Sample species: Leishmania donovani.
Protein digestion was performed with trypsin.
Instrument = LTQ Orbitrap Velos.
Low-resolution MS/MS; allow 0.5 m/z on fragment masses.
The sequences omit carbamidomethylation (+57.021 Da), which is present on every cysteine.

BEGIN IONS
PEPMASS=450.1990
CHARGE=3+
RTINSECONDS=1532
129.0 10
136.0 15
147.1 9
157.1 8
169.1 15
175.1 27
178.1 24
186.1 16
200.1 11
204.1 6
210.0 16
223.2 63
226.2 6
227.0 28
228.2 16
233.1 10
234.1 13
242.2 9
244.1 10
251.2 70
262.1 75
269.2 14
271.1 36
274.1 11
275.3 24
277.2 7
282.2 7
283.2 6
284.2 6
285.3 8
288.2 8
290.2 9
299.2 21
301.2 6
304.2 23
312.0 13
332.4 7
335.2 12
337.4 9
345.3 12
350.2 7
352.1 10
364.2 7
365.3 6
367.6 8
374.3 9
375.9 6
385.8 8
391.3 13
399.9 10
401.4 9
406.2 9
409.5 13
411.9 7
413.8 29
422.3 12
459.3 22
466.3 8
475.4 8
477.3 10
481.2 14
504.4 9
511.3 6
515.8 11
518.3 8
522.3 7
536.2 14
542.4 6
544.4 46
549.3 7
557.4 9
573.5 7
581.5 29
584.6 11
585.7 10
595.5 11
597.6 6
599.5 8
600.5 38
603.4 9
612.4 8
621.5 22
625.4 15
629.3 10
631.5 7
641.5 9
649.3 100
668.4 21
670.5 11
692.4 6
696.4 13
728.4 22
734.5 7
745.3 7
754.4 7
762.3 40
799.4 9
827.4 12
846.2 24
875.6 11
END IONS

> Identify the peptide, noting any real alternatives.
{"TCGACASHLESR": "99%"}

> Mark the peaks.
262.1: y2 or b2, 544.4: y10^2 or b10^2, 175.1: y1, 728.4: y6, 234.1: a2, 391.3: y3, 515.8: y9^2, 799.4: y7, 504.4: y4, 641.5: y5, 301.2: b3-H2O